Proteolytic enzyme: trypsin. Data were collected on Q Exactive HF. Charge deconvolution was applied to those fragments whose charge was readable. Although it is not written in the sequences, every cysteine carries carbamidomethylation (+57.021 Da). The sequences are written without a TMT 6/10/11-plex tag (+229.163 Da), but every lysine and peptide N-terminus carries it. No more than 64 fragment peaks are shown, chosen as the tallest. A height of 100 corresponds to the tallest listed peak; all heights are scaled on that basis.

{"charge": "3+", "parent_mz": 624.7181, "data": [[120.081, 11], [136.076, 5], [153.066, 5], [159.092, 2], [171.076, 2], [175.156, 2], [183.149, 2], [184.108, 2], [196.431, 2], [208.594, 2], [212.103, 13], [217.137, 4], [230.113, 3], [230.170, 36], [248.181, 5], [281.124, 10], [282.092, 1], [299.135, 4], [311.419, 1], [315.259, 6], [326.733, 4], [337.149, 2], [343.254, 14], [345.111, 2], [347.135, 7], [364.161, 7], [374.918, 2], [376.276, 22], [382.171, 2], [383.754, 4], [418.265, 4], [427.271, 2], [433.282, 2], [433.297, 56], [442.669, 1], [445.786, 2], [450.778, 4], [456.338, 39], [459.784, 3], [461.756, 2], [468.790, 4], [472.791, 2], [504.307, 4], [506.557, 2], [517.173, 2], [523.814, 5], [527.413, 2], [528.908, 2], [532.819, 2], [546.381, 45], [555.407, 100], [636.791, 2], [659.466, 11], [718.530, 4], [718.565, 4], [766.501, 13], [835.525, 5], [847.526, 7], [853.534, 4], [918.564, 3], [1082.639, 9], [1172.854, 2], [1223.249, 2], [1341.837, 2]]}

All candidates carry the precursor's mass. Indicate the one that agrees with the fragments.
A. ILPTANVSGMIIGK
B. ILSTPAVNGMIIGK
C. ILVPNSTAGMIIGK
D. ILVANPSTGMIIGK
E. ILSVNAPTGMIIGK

Select C (ILVPNSTAGMIIGK). b and y ions matched: 8 for A, 8 for B, 13 for C, 9 for D and 8 for E.

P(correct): 99%
Fragment ions: {"y1 +K": 376.276, "y2 +G": 433.297, "y3 +I": 546.381, "y4 +I": 659.466, "y6 +GM": 847.526, "y7 +A": 918.564, "y7^2": 459.784, "b1 +I": 343.254, "b2 +L": 456.338, "b3 +V": 555.407, "b5 +PN": 766.501, "b6 +S": 853.534, "b9 +TAG": 1082.639, "b6-H2O": 835.525, "a1": 315.259, "a3": 527.413, "internal-PN-CO": 184.108, "internal-PN": 212.103, "internal-TAG": 230.113, "internal-PNS-H2O": 281.124, "internal-PNS": 299.135, "intact tag": 230.170}